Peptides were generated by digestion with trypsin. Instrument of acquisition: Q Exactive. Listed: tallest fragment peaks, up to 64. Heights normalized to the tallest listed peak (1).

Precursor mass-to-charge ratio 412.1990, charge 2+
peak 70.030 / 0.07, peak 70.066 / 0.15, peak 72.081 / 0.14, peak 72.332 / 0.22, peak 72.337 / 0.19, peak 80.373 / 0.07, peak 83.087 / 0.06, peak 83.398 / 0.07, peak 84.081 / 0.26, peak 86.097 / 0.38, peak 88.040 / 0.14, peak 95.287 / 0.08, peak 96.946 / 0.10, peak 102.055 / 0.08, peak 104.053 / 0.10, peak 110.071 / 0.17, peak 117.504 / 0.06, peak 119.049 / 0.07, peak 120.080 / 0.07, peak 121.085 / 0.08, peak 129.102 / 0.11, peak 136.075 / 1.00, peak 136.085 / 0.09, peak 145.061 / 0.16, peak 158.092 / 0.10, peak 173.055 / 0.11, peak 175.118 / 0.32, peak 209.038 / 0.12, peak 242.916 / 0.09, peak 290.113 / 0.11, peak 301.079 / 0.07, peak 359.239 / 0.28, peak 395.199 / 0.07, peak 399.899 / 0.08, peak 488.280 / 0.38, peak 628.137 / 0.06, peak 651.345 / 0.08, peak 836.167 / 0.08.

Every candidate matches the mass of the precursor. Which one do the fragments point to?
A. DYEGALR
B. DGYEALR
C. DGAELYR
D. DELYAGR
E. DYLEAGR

B (DGYEALR).

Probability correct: 99%
Fragment assignments:
mz,ion
175.118,y1
359.239,y3
488.280,y4
651.345,y5
173.055,b2
158.092,y1-NH3
88.040,a1
145.061,a2
86.097,imm. L/I
102.055,imm. E
136.075,imm. Y